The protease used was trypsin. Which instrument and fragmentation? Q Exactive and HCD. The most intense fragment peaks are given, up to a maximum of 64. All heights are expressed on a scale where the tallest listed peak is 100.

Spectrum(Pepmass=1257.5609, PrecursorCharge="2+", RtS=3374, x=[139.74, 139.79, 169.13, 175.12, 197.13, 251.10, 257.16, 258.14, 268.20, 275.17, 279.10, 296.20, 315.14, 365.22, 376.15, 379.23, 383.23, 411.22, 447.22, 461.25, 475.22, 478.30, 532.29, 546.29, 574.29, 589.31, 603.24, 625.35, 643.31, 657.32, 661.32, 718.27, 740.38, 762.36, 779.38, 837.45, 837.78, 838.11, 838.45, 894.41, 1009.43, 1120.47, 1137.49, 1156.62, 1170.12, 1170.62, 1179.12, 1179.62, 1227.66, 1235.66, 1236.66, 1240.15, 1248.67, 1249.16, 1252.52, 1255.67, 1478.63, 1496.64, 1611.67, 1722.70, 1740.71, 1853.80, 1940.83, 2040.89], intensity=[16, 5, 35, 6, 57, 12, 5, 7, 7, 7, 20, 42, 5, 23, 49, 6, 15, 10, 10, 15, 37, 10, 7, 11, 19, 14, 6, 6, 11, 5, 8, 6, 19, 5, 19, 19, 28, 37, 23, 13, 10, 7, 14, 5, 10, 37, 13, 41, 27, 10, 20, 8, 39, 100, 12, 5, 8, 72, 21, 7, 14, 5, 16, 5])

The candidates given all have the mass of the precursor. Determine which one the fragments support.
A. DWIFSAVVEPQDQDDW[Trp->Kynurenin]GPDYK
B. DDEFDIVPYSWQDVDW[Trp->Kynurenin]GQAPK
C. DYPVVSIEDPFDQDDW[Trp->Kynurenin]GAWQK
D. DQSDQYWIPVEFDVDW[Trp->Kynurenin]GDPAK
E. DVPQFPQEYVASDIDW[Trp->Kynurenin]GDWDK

Chosen: C (DYPVVSIEDPFDQDDW[Trp->Kynurenin]GAWQK). b and y ions matched: 0 for A, 0 for B, 19 for C, 0 for D and 0 for E.

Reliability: 90%
Annotated peaks: y12 = 1496.64 | b3 = 376.15 | int. PVV = 296.20 | b4 = 475.22 | y13 = 1611.67 | b2 = 279.10 | y6 = 779.38 | b5 = 574.29 | y16 = 1940.83 | y3 = 461.25 | int. PVVS = 383.23 | y5 = 589.31 | y9 = 1137.49 | y14 = 1740.71 | y7 = 894.41 | a2 = 251.10 | y10 = 1252.52 | b6-H2O = 643.31 | a5 = 546.29 | a4 = 447.22 | y8 = 1009.43 | y12-H2O = 1478.63 | b6 = 661.32 | y14-H2O = 1722.70 | y4 = 532.29 | y9-NH3 = 1120.47 | y2 = 275.17 | y2-NH3 = 258.14 | int. PFDQDD = 718.27 | int. PFDQD = 603.24 | int. PVVSIE = 625.35 | y15 = 1853.80 | int. GAW = 315.14 | y6-NH3 = 762.36 | y2-H2O = 257.16